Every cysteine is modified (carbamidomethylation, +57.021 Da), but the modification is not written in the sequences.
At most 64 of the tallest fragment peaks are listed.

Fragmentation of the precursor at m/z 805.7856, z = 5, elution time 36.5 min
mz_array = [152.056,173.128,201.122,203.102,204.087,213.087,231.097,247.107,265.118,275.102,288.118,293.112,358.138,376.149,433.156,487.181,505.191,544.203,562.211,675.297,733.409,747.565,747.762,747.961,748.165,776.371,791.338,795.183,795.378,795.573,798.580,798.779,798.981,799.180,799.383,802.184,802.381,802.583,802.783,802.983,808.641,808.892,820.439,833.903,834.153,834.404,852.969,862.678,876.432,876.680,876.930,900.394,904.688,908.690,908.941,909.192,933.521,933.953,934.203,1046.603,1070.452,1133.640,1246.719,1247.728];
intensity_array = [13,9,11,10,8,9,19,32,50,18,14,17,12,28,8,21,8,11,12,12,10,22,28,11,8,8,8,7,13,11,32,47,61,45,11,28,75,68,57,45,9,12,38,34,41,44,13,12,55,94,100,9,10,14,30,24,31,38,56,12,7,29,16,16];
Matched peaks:
m/z 733.409: y6
m/z 820.439: y7 +S
m/z 933.521: y8 +L
m/z 1046.603: y9 +L
m/z 1133.640: y10 +S
m/z 1246.719: y11 +I
m/z 852.969: y16++
m/z 293.112: b2 +EY
m/z 275.102: b2-H2O
m/z 376.149: b3-H2O
m/z 505.191: b4-H2O
m/z 562.211: b5-H2O
m/z 675.297: b6-H2O
m/z 265.118: a2
m/z 802.184: prec-H2O^5
m/z 802.381: prec-NH3^5
m/z 288.118: int(TEG)
m/z 433.156: int(SSEE)
m/z 802.583: prec-NH3^5 M+1
m/z 802.783: prec-NH3^5 M+2
m/z 802.983: prec-NH3^5 M+3
m/z 1247.728: y11 M+1
Suggested sequence: EYTEGLTEAKEDDDGDHSSLQSGQSVISLLSSEELKK
How sure: uncertain, 60%
Precursor neutral mass: 4023.892 Da

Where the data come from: The protein sample was treated with trypsin for digestion. MS2 fragmentation method: HCD.